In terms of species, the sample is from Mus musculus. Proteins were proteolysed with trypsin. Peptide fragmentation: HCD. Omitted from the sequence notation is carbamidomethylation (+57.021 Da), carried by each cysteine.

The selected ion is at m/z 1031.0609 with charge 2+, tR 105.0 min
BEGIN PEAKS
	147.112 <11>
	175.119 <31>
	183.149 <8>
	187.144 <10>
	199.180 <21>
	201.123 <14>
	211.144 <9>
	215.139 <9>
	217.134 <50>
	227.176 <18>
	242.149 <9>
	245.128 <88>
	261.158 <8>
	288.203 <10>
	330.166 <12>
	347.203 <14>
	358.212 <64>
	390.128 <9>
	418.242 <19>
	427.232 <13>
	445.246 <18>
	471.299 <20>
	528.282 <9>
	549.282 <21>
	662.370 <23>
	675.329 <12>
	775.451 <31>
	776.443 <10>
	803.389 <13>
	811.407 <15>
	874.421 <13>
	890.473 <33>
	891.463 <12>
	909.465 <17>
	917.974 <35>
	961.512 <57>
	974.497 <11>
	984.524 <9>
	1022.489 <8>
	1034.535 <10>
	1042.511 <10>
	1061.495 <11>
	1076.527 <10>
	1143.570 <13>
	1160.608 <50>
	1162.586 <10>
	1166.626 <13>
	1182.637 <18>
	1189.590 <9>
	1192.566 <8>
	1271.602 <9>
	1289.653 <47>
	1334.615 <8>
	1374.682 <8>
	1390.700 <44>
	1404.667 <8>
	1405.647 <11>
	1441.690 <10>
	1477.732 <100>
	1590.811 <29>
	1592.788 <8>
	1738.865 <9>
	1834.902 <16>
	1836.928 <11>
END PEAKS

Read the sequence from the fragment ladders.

The neutral mass of the precursor (m/z 1031.0609, 2+) is 2060.107 Da.

y ladder, starting at 19.018 for water plus a proton, read from the C-terminus:
y1 175.119: +156.101 = R
y3 347.203: +172.084 = possibly A + T
y4 418.242: +71.039 = A
y5 549.282: +131.040 = M
y6 662.370: +113.088 = L/I
y7 775.451: +113.081 = L/I
y8 890.473: +115.022 = D
y9 961.512: +71.039 = A
y11 1160.608: +199.096 = possibly A + Q
y12 1289.653: +129.045 = E
y13 1390.700: +101.047 = T
y14 1477.732: +87.032 = S
y15 1590.811: +113.079 = L/I
Delta mass, final y ion to intact peptide (MH+): 470.30 = an open gap

b ladder, read from the N-terminal end, beginning with a proton (1.007):
b2 227.176: +226.169 = possibly L/I + L/I
b4 471.299: +244.123 = possibly F + P, or L/I + M

These steps get as far as {226.169}{244.123}LSTE{199.096}ADLLMA{172.084}R, leaving the gaps open. Each L may be isoleucine.

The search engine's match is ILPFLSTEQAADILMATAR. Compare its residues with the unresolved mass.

Gap 226.169 -> IL (226.168)
Gap 244.123 -> PF (244.121)
Gap 199.096 -> QA (199.096)
Gap 172.084 -> TA (172.085)
Whole peptide: calculated 2060.098 Da, measured 2060.107.

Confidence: confident
Fragment ions: 1477.732 y14, 245.128 int. PF, 358.212 int. LPF, 961.512 y9, 1160.608 y11, 217.134 int. PF-CO, 1289.653 y12, 1390.700 y13, 917.974 y17++, 890.473 y8, 775.451 y7, 175.119 y1, 1590.811 y15, 662.370 y6, 549.282 y5, 199.180 a2, 471.299 b4, 418.242 y4, 227.176 b2, 445.246 int. PFLS, 909.465 y17-NH3++, 201.123 int. LS, 347.203 y3, 1143.570 y11-NH3, 211.144 int. LP, 261.158 int. FL, 183.149 int. LP-CO